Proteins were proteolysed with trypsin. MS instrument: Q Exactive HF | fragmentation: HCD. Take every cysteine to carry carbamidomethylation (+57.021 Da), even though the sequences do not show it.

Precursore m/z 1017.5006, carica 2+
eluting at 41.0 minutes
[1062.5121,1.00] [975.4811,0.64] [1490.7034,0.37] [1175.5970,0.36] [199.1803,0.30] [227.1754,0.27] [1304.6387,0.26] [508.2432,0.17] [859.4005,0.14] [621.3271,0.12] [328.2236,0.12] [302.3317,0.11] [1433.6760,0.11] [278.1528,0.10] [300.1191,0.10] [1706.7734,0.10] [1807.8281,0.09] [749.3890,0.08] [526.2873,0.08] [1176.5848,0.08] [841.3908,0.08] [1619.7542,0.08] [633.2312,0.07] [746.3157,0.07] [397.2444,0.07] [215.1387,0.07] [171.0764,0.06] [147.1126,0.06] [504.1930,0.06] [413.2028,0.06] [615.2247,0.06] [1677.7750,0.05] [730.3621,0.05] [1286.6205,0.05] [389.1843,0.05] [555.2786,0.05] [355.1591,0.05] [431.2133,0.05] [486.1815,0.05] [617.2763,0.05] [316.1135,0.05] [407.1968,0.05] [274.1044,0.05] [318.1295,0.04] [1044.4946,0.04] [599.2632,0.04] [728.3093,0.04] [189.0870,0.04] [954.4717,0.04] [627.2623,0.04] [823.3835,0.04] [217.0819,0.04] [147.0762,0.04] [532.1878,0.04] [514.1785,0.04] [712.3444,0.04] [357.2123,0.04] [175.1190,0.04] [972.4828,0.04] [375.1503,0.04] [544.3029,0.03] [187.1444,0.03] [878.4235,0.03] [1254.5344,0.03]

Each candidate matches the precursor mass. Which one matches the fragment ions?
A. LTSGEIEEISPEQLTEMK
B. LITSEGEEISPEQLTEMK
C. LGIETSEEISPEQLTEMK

Best fit: B

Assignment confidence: very strong, 99%
Assignments: {"147.11": "y1", "171.08": "TS-H2O internal", "187.14": "IT-CO internal", "189.09": "TS internal", "199.18": "a2", "215.14": "IT internal", "217.08": "SE internal", "227.18": "b2", "274.10": "SEG internal", "278.15": "y2", "300.12": "TSE-H2O internal", "316.11": "EGE internal", "318.13": "TSE internal", "328.22": "b3", "355.16": "PEQ internal", "375.15": "TSEG internal", "389.18": "y3-H2O", "397.24": "b4-H2O", "407.20": "y3", "431.21": "ITSE internal", "508.24": "y4", "526.29": "b5-H2O", "544.30": "b5", "621.33": "y5", "712.34": "b7-H2O", "730.36": "b7", "749.39": "y6", "841.39": "b8-H2O", "859.40": "b8", "878.42": "y7", "954.47": "b9-H2O", "972.48": "b9", "975.48": "y8", "1044.49": "y9-H2O", "1062.51": "y9", "1175.60": "y10", "1286.62": "y11-H2O", "1304.64": "y11", "1433.68": "y12", "1490.70": "y13", "1619.75": "y14", "1706.77": "y15", "1807.83": "y16"}